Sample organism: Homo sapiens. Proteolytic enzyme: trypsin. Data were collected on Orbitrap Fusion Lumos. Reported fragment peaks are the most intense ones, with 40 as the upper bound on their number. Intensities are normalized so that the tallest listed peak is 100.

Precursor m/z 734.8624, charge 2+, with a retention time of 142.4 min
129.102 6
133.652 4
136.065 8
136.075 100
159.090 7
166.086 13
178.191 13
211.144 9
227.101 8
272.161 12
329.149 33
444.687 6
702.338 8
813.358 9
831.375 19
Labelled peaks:
136.08,imm(Y)
166.09,y1
211.14,int(PL)
227.10,int(EP)
272.16,b3
329.15,y2
702.34,b7
813.36,b8-H2O
831.38,b8
Proposed sequence: SALLDSDEPLVYF [90%]
PTMs: none
Theoretical neutral mass: 1467.7133 Da
Mass error: -2.1 ppm
Explained intensity: 83%
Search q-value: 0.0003
Protein: Long-chain-fatty-acid--CoA ligase 1 (ACSL1, P33121)
Protein positions: 73-85
Neutral mass: 1467.710 Da
Stretches of unproven order: S1-L3, L4-D7, P9-V11